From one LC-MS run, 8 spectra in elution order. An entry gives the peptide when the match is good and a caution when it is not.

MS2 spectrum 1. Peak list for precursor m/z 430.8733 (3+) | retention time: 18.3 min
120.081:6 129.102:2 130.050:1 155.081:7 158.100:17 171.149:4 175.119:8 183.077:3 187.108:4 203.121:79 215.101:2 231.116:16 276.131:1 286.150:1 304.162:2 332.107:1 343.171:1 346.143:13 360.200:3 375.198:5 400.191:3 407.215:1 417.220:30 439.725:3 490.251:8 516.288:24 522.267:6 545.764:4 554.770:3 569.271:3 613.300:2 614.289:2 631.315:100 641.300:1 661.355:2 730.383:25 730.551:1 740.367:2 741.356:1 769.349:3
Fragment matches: Imm-F at 120.081, y1 at 175.119, b2-H2O at 183.077, b5-H2O^2 at 276.131, y2-H2O at 286.150, y2 at 304.162, y3 at 375.198, y7^2 at 439.725, y8^2 at 490.251, y4 at 522.267, y9^2 at 545.764, b5 at 569.271, a7 at 741.356, b7 at 769.349
Candidates, best first: {"EAE(-18.01)TRAEFAER": "very weak, 20%", "E(-18.01)AETRAEFAER": "very weak, 15%", "something unlisted": "moderate, 65%"}
Too few site-determining ions to place the modification firmly.
Precursor neutral mass: 1289.598 Da

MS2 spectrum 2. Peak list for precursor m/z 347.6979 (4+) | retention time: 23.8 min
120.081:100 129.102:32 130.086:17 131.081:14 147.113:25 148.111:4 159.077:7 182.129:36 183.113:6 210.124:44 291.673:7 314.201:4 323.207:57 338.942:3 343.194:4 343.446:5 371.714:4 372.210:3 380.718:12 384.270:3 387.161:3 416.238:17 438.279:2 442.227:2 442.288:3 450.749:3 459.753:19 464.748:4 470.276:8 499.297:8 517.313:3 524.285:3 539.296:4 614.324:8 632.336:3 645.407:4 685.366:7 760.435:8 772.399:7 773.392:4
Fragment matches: Imm-F at 120.081, y1-H2O at 129.102, y1-NH3 at 130.086, y1 at 147.113, b2-H2O at 210.124, y5-H2O^2 at 314.201, y5^2 at 323.207, precursor-H2O^4 at 343.194, precursor-NH3^4 at 343.446, y6-H2O^2 at 371.714, y6-NH3^2 at 372.210, y6^2 at 380.718, internal RVK at 384.270, internal DDR at 387.161, y7^2 at 416.238, y8^2 at 450.749, b4-H2O at 470.276, internal DRVK at 499.297, y9^2 at 524.285, b5-H2O at 539.296, y5 at 645.407, y6 at 760.435
Candidates, best first: {"QVLFS(-18.01)ADDRVKK": "strong, 85%", "something unlisted": "very weak, 15%"}
Precursor neutral mass: 1386.762 Da

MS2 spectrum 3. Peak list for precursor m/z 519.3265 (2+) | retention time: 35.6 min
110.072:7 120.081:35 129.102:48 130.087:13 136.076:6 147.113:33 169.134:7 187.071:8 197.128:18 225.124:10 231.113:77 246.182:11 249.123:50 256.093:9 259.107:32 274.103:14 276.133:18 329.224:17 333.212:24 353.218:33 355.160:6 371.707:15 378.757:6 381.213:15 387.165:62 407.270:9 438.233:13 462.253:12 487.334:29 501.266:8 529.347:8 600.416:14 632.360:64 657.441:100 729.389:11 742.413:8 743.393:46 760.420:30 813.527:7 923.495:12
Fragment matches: y1-H2O at 129.102, y1-NH3 at 130.087, y1 at 147.113, a2 at 197.128, b2 at 225.124, y6^2 at 329.224, a4 at 353.218, y7^2 at 378.757, b4 at 381.213, y8^2 at 407.270, b5 at 438.233, y4 at 487.334, y5 at 600.416, y6 at 657.441, y8 at 813.527
Candidates, best first: {"(-18.01)-ELGVGLALRK": "moderate, 70%", "something unlisted": "very weak, 30%"}
Precursor neutral mass: 1036.638 Da

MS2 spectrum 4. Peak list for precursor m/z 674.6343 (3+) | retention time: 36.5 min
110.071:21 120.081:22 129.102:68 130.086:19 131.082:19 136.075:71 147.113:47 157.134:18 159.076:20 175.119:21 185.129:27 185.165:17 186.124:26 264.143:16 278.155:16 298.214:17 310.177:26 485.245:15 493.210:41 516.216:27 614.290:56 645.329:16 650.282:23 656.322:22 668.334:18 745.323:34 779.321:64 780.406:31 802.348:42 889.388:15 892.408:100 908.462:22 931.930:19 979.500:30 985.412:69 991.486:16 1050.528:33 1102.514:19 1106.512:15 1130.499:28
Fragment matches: y1-H2O at 129.102, y1-NH3 at 130.086, y1 at 147.113, y2 at 278.155, b4 at 485.245, b9^2 at 516.216, b5 at 614.290, y5 at 650.282, b6 at 745.323, y6 at 779.321, b7 at 802.348, y7 at 892.408, y8 at 991.486, y9 at 1106.512, b10 at 1130.499
Candidates, best first: {"NRDVEMGNS(+27.99)VIEENEMK": "strong, 90%"}
Precursor neutral mass: 2020.881 Da

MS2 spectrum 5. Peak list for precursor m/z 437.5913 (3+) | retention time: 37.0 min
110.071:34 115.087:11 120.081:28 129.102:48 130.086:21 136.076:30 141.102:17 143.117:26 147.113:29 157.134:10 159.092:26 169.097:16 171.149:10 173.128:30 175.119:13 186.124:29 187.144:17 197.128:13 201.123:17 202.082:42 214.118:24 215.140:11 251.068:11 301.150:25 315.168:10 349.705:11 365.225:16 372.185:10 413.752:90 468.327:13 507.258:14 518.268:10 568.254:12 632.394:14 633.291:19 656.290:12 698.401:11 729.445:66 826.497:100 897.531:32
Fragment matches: y1-H2O at 129.102, y1-NH3 at 130.086, internal AP-CO at 141.102, y1 at 147.113, internal AP at 169.097, a2 at 173.128, internal NV-CO at 186.124, b2 at 201.123, internal SN at 202.082, internal NV at 214.118, internal SNV at 301.150, b3 at 315.168, y6^2 at 365.225, internal SNVA at 372.185, y7^2 at 413.752, y5 at 632.394, y6 at 729.445, y7 at 826.497, y8 at 897.531
Candidates, best first: {"LSNVAPPCILRK": "very strong, 99%"}
Precursor neutral mass: 1309.752 Da

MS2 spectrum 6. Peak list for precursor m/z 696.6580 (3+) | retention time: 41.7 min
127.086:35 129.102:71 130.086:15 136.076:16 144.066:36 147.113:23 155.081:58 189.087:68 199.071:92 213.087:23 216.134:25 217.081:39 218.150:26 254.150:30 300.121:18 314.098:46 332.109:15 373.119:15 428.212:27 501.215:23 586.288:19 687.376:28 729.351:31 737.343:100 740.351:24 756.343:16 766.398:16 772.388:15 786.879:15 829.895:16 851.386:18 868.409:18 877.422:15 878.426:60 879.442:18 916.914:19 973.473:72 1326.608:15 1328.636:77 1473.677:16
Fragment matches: a2 at 127.086, b2 at 155.081, b3 at 254.150, internal PC(+57.02)D at 373.119, internal PC(+57.02)DK at 501.215, y6 at 729.351, y12^2 at 737.343, y13^2 at 786.879, y15^2 at 916.914, y8 at 973.473, y12 at 1473.677
Candidates, best first: {"GPVMEVPC(+57.02)DKPFPEEQAR isolated at M+2": "strong, 90%"}
Precursor neutral mass: 2086.952 Da (M+2 peak)

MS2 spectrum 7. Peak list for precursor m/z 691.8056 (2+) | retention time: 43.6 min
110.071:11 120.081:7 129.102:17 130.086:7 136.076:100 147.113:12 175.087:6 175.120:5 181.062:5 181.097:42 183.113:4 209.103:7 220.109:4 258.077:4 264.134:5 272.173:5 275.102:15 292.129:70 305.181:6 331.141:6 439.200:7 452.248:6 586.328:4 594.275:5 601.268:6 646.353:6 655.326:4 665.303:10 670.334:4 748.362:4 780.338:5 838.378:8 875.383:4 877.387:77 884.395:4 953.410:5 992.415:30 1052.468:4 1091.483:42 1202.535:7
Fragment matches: -
Candidates, best first: none found
Precursor neutral mass: 1381.597 Da

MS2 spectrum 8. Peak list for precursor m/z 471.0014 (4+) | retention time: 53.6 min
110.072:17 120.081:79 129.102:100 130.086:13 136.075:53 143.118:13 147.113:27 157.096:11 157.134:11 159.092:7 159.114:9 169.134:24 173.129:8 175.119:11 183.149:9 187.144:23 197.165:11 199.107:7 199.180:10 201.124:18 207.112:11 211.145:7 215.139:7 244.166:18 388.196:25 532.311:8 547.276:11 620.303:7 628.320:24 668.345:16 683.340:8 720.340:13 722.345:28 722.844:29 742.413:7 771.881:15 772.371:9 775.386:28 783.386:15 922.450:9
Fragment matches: Imm-F at 120.081, y1-H2O at 129.102, y1-NH3 at 130.086, y1 at 147.113, b4-NH3^2 at 211.145, y6^2 at 388.196, y14^3 at 547.276, y10^2 at 620.303, y12^2 at 722.345, y12^2 M+1 at 722.844, y13^2 at 771.881, y6 at 775.386, y7 at 922.450
Candidates, best first: {"KLPVGFT(-18.01)FSFPC(+57.02)RQSK": "very weak, 25%", "KLPVGFTFS(-18.01)FPC(+57.02)RQSK": "very weak, 15%", "something unlisted": "weak, 60%"}
Too few site-determining ions to place the modification firmly.
Precursor neutral mass: 1879.976 Da

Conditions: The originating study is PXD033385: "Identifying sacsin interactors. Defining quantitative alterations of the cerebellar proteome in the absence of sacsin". The study covers Homo sapiens and Mus musculus. Sample conditions: strain: C57BL/6; material: cerebellum; genotype: wild type; extract: whole tissue lysate (8 M urea); method: Orbitrap Exploris 480. Cleavage enzyme: trypsin. Precursor fragmentation: HCD.